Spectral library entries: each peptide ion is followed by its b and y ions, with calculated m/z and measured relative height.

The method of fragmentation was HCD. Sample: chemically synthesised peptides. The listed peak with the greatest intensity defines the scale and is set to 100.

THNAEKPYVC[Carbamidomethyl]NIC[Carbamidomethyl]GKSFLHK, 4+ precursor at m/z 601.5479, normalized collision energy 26
147.113 22 y1
239.114 88 b2
284.172 7 y2
316.182 2 y5^2
341.169 3 b6^2
353.157 10 b3
389.696 4 b7^2
424.194 9 b4
471.227 7 b8^2
488.755 4 y8^2
520.762 5 b9^2
553.237 24 b5
574.953 35 y14^3
617.652 3 y15^3
631.356 15 y5
657.798 15 b11^2
681.331 12 b6
682.334 21 y11^2
684.345 18 y17^3
707.340 4 b18^3
714.340 8 b12^2
722.359 100 y18^3
731.868 16 y12^2
753.026 13 b19^3
794.356 3 b13^2
813.400 12 y13^2
816.473 11 y7
822.867 4 b14^2
861.926 30 y14^2
925.974 5 y15^2
976.503 10 y8

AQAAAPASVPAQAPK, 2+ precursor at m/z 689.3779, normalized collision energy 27
147.113 1 y1
200.103 21 b2
244.166 3 y2
271.140 25 b3
315.203 2 y3
342.177 25 b4
413.214 26 b5
443.261 1 y4
483.274 13 y10^2
510.267 1 b6
514.298 1 y5
518.793 4 y11^2
581.304 1 b7
589.830 1 y13^2
611.351 20 y6
653.859 1 y14^2
668.336 1 b8
710.420 3 y7
767.405 1 b9
797.452 5 y8
864.457 1 b10
868.489 3 y9
935.495 1 b11
965.541 100 y10
1036.579 16 y11
1063.553 1 b12
1107.616 7 y12
1134.590 1 b13
1178.653 8 y13

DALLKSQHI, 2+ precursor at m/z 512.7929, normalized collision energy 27
132.102 4 y1
187.071 47 b2
269.161 34 y2
300.155 99 b3
306.677 6 y5^2
363.219 22 y6^2
397.219 3 y3
413.239 20 b4
419.761 64 y7^2
447.246 80 b8^2
455.279 39 y8^2
484.251 49 y4
541.334 2 b5
612.346 100 y5
628.366 4 b6
725.430 94 y6
756.425 34 b7
838.515 21 y7
893.484 16 b8

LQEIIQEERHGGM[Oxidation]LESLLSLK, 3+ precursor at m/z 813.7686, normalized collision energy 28
147.113 22 y1
242.150 100 b2
260.197 11 y2
347.229 22 y3
371.193 86 b3
460.313 10 y4
484.277 26 b4
660.429 8 y6
667.347 5 b11^2
728.901 10 y13^2
769.375 7 b13^2
789.472 6 y7
793.422 29 y14^2
857.943 21 y15^2
921.973 55 y16^2
933.954 9 b16^2
978.515 69 y17^2
990.496 9 b17^2
1035.057 41 y18^2
1090.554 18 b19^2
1099.578 86 y19^2
1106.613 6 y10
1163.607 19 y20^2
1163.634 19 y11

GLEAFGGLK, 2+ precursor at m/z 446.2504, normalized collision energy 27
147.113 4 y1
171.113 44 b2
260.197 3 y2
261.158 7 y5^2
296.676 1 y6^2
300.155 8 b3
317.218 5 y3
361.198 1 y7^2
371.193 2 b4
374.240 22 y4
417.740 2 y8^2
521.308 25 y5
575.282 1 b6
592.345 50 y6
721.388 100 y7

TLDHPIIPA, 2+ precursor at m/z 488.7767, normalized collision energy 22
187.108 91 y2
215.139 1 b2
300.192 2 y3
395.727 1 b7^2
444.253 5 b8^2
467.225 4 b4
564.278 1 b5
677.362 9 b6
790.446 100 b7

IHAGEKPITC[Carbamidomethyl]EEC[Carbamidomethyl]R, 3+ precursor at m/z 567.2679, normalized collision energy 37
175.119 11 y1
251.150 79 b2
318.677 1 b6^2
322.187 17 b3
335.150 30 y2
367.203 8 b7^2
377.136 2 y5^2
379.209 2 b4
423.745 1 b8^2
427.660 2 y6^2
464.192 16 y3
508.251 7 b5
532.729 11 y8^2
593.235 16 y4
596.776 10 y9^2
636.346 5 b6
661.297 1 y10^2
689.808 5 y11^2
725.327 12 y12^2
733.399 2 b7
753.265 33 y5
793.856 2 y13^2
846.483 1 b8
854.313 74 y6
967.397 16 y7
1064.450 100 y8
1192.545 3 y9
1321.588 1 y10
1378.609 1 y11

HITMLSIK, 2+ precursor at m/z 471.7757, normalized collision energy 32
147.113 73 y1
251.150 96 b2
260.197 23 y2
298.665 2 b5^2
342.181 5 b6^2
347.229 29 y3
352.198 13 b3
460.313 14 y4
483.238 22 b4
591.353 9 y5
596.323 25 b5
683.354 33 b6
692.401 100 y6
796.439 3 b7
805.485 44 y7

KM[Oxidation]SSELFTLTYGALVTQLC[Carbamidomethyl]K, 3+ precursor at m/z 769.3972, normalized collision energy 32
147.113 23 y1
276.138 2 b2
307.143 49 y2
420.228 23 y3
470.726 23 b8^2
527.268 4 b9^2
548.286 24 y4
577.792 20 b10^2
579.244 12 b5
627.332 3 y11^2
649.334 85 y5
687.834 16 b12^2
692.328 30 b6
723.353 4 b13^2
748.402 89 y6
839.397 43 b7
861.486 44 y7
932.523 29 y8
940.444 43 b8
972.511 4 y17^2
989.545 100 y9
1053.529 16 b9
1152.608 34 y10
1154.576 18 b10
1253.656 20 y11

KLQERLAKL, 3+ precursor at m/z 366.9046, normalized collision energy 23
132.102 18 y1
242.186 2 b2
260.197 4 y2
300.713 2 y5^2
328.198 1 b5^2
331.234 2 y3
365.235 3 y6^2
420.259 21 b7^2
429.264 40 y7^2
444.318 1 y4
484.306 29 b8^2
485.806 100 y8^2
600.419 2 y5
729.462 6 y6
839.510 13 b7
857.520 7 y7

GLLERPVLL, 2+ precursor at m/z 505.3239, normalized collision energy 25
132.102 26 y1
171.113 32 b2
245.186 38 y2
284.197 16 b3
333.700 3 b6^2
383.235 10 b7^2
413.239 4 b4
420.271 44 y7^2
439.777 28 b8^2
441.307 10 y4
476.813 2 y8^2
569.341 13 b5
597.408 24 y5
726.451 71 y6
765.462 66 b7
839.535 100 y7
878.546 51 b8

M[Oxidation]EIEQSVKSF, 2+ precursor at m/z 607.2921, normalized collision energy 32
166.086 50 y1
253.118 53 y2
277.085 100 b2
381.213 89 y3
390.169 98 b3
480.282 17 y4
519.212 23 b4
524.753 4 b9^2
567.314 31 y5
647.271 9 b5
695.372 25 y6
734.303 10 b6
824.415 66 y7
833.371 4 b7
937.499 47 y8
1048.498 9 b9
1066.542 11 y9

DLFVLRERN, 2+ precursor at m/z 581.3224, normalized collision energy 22
133.061 10 y1
229.118 8 b2
289.162 9 y2
475.255 5 b4
515.296 19 b8^2
523.809 100 y8^2
873.483 7 b7